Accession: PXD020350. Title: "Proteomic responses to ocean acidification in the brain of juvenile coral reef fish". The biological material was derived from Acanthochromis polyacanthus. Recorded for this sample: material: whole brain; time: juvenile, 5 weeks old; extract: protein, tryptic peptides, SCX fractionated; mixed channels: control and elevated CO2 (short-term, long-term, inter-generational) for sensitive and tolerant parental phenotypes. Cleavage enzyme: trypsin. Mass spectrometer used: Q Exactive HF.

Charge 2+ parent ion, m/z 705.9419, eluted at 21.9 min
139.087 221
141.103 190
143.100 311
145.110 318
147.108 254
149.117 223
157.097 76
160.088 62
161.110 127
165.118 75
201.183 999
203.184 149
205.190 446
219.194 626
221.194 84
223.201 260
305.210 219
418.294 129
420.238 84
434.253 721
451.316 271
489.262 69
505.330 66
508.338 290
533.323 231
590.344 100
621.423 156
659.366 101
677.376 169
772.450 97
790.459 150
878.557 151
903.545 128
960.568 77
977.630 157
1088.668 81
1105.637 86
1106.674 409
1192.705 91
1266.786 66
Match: (itraq8)-EVGSIIGK(itraq8)
Probability: 99%
Mods: an iTRAQ 8-plex tag on the N-terminus and an iTRAQ 8-plex tag on K8; Formula: C49[13C]14H111N15[15N]2O18; Intensity explained: 36%; Neutral mass: 1409.869 Da
Peak labels: 305.210 whole tag | 434.253 b1 | 451.316 y1 | 505.330 a2 | 508.338 y2 | 533.323 b2 | 590.344 b3 | 621.423 y3 | 659.366 b4-H2O | 677.376 b4 | 772.450 b5-H2O | 790.459 b5 | 878.557 y6 | 903.545 b6 | 960.568 b7 | 977.630 y7